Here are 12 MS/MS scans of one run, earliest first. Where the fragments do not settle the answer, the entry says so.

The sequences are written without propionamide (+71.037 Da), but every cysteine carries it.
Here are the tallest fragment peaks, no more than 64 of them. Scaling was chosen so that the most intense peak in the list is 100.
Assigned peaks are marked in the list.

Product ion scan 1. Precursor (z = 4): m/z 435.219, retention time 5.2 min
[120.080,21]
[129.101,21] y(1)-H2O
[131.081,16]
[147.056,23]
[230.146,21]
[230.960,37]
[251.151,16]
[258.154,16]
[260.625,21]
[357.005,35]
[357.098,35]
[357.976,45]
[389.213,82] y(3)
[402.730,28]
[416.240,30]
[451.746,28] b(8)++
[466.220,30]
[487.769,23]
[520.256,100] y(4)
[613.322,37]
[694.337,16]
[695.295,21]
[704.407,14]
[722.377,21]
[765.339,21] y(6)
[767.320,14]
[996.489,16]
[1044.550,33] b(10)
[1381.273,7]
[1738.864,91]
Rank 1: KVDTHIHAAACMNQK [probable]
Share of listed intensity explained: 31%
Measured neutral mass: 1736.847 Da

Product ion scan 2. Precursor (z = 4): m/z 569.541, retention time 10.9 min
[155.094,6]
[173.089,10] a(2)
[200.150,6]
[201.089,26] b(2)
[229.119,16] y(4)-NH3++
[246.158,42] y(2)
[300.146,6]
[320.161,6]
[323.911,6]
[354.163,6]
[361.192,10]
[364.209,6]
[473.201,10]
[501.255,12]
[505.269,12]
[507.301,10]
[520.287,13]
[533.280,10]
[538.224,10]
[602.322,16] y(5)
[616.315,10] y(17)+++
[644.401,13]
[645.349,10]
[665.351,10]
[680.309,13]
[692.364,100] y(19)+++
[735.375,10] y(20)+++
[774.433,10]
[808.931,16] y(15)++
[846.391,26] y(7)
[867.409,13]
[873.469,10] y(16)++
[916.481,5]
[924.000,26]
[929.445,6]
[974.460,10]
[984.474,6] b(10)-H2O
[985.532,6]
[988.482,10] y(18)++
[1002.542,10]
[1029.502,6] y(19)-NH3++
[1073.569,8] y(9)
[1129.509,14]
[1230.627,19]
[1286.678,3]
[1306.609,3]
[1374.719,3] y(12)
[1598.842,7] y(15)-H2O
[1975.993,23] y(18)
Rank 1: AEVETEGGKTVTVKEDQIDAR [secure]
Share of listed intensity explained: 53%
Measured neutral mass: 2274.135 Da

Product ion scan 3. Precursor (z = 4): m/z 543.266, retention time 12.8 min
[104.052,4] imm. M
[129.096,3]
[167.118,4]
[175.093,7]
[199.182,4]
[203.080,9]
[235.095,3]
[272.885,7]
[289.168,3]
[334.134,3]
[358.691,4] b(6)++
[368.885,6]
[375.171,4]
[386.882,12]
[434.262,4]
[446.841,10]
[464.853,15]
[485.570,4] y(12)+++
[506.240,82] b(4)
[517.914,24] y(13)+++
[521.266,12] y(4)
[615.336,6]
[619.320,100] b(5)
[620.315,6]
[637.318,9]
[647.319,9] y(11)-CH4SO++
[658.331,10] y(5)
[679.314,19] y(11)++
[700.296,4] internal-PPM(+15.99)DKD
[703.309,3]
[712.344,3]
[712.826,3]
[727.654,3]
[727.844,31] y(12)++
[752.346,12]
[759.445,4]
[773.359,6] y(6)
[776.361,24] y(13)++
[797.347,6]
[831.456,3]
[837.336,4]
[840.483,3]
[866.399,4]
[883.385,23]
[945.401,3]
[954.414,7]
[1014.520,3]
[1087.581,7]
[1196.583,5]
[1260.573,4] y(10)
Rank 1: RSFDIPPPPM(+15.99)DKDHPYNK [probable]
Share of listed intensity explained: 61%
Species: Dicentrarchus labrax
Measured neutral mass: 2169.035 Da

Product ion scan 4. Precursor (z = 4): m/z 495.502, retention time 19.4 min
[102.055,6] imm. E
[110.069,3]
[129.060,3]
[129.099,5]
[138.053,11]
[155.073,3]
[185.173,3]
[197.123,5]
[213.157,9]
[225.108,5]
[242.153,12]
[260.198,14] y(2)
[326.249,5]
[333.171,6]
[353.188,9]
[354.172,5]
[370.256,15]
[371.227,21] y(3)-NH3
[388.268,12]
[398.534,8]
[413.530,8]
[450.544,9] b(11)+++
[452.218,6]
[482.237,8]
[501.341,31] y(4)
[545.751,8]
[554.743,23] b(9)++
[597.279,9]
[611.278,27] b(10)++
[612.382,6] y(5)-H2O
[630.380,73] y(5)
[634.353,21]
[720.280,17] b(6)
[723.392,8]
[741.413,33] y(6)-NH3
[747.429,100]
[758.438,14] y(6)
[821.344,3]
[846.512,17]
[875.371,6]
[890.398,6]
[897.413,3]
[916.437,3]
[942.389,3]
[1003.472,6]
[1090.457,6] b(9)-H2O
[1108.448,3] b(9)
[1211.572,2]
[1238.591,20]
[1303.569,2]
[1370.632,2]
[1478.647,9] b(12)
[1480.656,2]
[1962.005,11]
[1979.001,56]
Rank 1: AM(+15.99)KDEEKMELQEIQLK [favoured]; AMKDEEKM(+15.99)ELQEIQLK [outside chance]
The peaks do not settle the modification site.
Measured neutral mass: 1977.979 Da

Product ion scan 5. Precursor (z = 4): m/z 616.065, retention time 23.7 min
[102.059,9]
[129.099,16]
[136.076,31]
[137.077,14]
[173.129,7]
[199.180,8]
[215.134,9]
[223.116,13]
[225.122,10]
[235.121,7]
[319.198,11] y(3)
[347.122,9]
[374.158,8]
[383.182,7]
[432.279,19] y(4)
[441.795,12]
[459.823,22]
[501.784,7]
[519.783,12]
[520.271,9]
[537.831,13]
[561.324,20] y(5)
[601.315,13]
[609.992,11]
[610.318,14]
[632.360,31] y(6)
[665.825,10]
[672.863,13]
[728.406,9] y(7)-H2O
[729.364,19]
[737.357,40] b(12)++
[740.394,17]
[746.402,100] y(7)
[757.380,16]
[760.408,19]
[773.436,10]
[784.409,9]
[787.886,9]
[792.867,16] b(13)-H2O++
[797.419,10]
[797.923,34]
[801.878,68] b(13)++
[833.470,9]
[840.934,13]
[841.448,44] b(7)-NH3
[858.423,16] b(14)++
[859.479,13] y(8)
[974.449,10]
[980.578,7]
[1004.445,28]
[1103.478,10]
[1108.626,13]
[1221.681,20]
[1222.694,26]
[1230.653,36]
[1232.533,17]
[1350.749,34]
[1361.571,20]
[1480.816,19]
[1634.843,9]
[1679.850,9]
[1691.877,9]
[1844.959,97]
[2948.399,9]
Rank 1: LKETTERLEDEEEINAELTAK [probable]
Share of listed intensity explained: 32%
Measured neutral mass: 2460.231 Da

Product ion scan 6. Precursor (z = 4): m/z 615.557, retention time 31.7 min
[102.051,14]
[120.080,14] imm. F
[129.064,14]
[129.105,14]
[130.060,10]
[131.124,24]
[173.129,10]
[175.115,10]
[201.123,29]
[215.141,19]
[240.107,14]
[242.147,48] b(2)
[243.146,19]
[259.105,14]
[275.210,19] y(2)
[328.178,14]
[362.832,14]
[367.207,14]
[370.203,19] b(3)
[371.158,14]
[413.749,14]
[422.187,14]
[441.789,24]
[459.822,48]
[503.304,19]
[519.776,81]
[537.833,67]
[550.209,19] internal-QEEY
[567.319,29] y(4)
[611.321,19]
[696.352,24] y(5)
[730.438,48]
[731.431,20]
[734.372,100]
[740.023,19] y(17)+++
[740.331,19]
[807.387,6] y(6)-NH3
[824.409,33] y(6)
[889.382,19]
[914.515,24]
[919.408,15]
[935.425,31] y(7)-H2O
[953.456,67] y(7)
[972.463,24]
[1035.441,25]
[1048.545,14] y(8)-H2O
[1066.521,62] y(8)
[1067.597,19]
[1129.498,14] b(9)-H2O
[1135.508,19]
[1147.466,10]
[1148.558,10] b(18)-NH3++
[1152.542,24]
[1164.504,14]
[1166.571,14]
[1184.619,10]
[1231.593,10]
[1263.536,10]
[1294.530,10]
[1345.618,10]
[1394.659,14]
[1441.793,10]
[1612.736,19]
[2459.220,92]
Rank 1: LQQFFNHTMFVLEQEEYKK [probable]
Share of listed intensity explained: 28%
Measured neutral mass: 2458.199 Da

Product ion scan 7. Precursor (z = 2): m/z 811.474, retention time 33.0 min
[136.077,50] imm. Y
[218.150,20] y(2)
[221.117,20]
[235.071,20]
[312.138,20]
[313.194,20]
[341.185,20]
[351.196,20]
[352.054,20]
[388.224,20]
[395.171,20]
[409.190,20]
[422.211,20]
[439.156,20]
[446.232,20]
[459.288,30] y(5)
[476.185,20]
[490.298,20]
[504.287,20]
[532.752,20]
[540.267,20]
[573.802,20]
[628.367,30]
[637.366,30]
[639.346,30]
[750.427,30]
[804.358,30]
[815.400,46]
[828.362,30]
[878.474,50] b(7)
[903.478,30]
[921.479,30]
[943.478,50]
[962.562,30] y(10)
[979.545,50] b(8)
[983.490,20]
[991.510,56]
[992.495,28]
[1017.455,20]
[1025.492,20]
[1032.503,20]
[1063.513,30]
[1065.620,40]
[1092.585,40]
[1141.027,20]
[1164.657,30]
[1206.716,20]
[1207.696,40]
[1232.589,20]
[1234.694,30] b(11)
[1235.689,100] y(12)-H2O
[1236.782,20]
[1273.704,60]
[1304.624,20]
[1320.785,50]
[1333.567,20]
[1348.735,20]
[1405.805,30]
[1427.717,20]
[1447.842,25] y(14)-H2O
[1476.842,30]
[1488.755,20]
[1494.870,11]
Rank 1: RVIQYFATIAAIGAK [probable]
Share of listed intensity explained: 21%
Measured neutral mass: 1620.933 Da

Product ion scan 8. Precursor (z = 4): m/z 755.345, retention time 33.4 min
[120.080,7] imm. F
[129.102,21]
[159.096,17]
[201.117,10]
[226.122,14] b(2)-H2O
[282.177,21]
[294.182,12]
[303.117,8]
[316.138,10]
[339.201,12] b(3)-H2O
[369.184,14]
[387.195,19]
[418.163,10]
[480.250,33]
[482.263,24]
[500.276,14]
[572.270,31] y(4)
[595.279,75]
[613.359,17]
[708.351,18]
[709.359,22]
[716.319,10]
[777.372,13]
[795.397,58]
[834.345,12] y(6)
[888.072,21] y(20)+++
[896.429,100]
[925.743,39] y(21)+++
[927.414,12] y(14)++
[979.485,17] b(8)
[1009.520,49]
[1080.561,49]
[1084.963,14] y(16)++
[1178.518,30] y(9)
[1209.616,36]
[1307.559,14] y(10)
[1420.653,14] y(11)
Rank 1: DKINELHEWMCQLESEKFDHMER [probable]
Share of listed intensity explained: 27%
Species: Dicentrarchus labrax
Measured neutral mass: 3017.351 Da

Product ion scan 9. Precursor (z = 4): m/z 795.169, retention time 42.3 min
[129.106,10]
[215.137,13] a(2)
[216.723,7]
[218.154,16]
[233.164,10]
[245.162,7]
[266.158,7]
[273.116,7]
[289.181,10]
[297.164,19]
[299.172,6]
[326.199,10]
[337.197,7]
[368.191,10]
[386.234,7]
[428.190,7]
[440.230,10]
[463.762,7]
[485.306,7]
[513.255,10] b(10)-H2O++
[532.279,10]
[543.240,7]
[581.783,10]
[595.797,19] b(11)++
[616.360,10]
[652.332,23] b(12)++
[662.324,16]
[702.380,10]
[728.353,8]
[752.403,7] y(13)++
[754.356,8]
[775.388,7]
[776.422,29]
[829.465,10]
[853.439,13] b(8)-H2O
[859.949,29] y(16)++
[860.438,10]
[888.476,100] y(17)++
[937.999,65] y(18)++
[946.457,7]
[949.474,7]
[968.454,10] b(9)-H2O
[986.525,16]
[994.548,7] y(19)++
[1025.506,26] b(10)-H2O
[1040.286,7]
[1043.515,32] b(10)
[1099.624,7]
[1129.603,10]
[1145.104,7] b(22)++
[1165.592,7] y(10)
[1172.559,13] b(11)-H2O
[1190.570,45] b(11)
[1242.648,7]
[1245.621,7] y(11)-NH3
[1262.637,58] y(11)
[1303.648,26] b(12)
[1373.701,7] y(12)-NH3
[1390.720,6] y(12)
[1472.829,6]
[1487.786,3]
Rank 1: ELASQKDVDGFLVGGASLKPEFIEIMNAKA [probable]
Share of listed intensity explained: 60%
Species: Dicentrarchus labrax
Measured neutral mass: 3176.647 Da

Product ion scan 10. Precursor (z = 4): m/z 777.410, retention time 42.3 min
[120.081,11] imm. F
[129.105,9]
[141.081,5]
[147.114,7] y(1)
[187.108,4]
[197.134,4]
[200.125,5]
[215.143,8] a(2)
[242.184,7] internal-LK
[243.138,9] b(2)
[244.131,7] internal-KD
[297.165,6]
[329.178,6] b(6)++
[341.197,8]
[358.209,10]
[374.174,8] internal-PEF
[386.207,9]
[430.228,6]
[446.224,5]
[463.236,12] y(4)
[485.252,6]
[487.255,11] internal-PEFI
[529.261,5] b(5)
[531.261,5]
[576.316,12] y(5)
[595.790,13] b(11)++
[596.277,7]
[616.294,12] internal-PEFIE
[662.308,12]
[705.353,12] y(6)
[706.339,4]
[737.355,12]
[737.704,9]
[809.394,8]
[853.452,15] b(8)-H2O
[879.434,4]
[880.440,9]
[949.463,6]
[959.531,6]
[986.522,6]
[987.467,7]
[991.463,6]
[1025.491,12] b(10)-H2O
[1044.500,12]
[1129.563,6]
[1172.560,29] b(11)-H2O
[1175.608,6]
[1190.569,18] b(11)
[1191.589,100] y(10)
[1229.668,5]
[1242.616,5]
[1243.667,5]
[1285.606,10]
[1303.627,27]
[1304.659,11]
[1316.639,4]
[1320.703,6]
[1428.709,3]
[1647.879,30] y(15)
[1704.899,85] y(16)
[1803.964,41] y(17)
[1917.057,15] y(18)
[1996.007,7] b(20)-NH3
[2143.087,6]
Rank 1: ELASQKDVDGFLVGGASLKPEFIEIMNAK [probable]
Share of listed intensity explained: 64%
Species: Dicentrarchus labrax
Measured neutral mass: 3105.611 Da

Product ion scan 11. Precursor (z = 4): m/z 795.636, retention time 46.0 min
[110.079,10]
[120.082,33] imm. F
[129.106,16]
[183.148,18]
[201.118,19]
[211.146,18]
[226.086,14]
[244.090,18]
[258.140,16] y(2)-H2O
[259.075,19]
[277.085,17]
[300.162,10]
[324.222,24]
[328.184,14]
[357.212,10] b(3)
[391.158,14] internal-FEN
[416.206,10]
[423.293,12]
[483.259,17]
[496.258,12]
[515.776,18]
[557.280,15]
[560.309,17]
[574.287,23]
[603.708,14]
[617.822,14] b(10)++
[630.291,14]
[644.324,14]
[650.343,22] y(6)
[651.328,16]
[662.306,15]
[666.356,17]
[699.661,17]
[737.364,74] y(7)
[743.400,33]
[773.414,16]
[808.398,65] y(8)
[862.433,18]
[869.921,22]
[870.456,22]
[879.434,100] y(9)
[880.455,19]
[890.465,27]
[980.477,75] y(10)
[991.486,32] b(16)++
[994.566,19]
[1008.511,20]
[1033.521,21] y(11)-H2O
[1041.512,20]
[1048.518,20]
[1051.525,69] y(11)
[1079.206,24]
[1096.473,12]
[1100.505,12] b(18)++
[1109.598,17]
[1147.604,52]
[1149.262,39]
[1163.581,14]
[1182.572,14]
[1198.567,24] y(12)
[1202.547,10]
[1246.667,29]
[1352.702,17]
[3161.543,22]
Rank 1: DIKEKLCYVALDFENEM(+15.99)ATAASSSSLEK [probable]
Share of listed intensity explained: 39%
Measured neutral mass: 3178.515 Da

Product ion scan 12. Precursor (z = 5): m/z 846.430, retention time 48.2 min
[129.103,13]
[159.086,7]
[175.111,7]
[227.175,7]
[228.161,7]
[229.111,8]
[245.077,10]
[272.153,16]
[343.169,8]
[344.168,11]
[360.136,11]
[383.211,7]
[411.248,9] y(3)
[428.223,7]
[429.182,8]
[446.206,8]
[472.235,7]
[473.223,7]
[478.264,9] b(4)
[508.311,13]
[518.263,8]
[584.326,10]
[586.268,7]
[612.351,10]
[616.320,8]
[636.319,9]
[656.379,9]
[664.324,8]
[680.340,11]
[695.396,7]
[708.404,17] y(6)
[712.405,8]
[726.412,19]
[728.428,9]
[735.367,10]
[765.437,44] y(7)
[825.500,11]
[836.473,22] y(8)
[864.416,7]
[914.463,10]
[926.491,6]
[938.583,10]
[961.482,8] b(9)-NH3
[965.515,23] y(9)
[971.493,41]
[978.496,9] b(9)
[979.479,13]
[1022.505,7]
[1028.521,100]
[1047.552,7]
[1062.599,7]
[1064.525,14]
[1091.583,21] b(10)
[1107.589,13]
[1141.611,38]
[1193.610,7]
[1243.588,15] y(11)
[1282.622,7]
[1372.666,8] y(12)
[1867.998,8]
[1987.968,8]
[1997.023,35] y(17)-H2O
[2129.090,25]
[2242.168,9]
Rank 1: KYSVWIGGSILASLSTFQQM(+15.99)WISKQEYDEAGPSIVHR [probable]
Share of listed intensity explained: 26%
Measured neutral mass: 4227.114 Da

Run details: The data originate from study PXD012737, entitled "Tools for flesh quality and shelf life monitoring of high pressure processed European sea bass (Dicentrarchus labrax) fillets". The sample is from Dicentrarchus labrax. Myofibrillar (Tris/DTT/SDS) or sarcoplasmic (Tris) muscle extracts, acrylamide alkylation, short-GeLC in-gel trypsin digestion, C18 cleanup; nanoLC ChromXP C18 45 min gradient, TripleTOF 5600, IDA library of pooled mixture then SWATH per pool. The sample: run type: pooled QC. The sample was digested using trypsin. Instrument: TripleTOF 5600.